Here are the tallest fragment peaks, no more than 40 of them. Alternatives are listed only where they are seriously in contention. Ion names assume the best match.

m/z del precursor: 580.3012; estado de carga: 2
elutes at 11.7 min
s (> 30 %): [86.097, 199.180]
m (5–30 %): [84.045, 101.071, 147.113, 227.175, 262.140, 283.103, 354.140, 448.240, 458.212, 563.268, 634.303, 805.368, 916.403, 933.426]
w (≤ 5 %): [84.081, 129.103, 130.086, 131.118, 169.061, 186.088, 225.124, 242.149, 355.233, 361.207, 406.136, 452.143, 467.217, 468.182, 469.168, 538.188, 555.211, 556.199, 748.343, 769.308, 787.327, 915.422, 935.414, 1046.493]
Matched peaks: y1 = 147.113, y2 = 262.140, y3 = 361.207, y4 = 448.240, y5 = 563.268, y6 = 634.303, y7 = 748.343, y8 = 805.368, y9 = 933.426, y9(2+) = 467.217, b2 = 227.175, b3 = 355.233, y1-H2O = 129.103, y1-NH3 = 130.086, y9-H2O = 915.422, y9-NH3 = 916.403, y9-H2O(2+) = 458.212, a2 = 199.180, internal-QG = 186.088, internal-IQ = 242.149, imm. Q-NH3 = 84.045, imm. K-NH3 = 84.081, imm. L/I = 86.097, imm. Q = 101.071
Peptide call: IIQGNADSVDK
Certainty: very high, 99%
PTMs: none
Calculated monoisotopic mass: 1158.5881 Da
Error: -0.2 ppm
Bond coverage: 9 of 10
From protein: Larval serum protein 2 (Lsp2, Q24388)
Taxon: Drosophila melanogaster
Neutral mass: 1158.588 Da

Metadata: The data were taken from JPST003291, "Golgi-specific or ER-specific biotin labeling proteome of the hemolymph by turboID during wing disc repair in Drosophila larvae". Biological source: Drosophila melanogaster. Experimental condition: material: larval hemolymph; genotype: fat body Mgat2-V5-TurboID (Golgi-targeted); treatment: wing disc ablation. Proteins were digested with trypsin. The mass spectrometer used was Q Exactive, with HCD as the fragmentation method.